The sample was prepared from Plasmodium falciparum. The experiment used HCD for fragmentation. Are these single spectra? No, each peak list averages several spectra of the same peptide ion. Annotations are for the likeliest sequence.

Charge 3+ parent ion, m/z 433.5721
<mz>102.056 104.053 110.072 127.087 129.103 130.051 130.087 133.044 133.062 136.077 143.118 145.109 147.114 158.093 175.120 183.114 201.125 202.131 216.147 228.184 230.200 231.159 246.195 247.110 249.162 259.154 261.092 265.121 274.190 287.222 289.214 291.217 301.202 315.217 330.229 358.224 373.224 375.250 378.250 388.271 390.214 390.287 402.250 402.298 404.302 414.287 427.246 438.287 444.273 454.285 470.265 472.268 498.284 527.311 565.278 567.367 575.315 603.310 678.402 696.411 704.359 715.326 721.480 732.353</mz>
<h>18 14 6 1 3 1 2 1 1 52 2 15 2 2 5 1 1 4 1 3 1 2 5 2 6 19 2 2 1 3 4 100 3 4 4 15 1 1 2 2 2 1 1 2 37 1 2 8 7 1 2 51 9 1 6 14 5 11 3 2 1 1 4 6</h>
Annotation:
  291.217 y1
  404.302 y2
  567.367 y3
  696.411 y4
  259.154 b1
  358.224 b2
  472.268 b3
  603.310 b4
  732.353 b5
  274.190 y1-NH3
  678.402 y4-H2O
  715.326 b5-NH3
  231.159 a1
  330.229 a2
  444.273 a3
  575.315 a4
  704.359 a5
  261.092 int ME
  102.056 imm. E
  104.053 imm. M
  136.077 imm. Y
  145.109 cleaved tag
Proposed sequence: [iTRAQ4plex]-NVNMEYIK[iTRAQ4plex] [99%]
Chemical formula: C52[13C]6H95N13[15N]2O16S
Theoretical neutral mass: 1297.6944 Da
Intensity explained: 77%
Backbone bonds with an ion: 7 of 7
Taxon: Plasmodium falciparum
Residues whose order the peaks leave open: none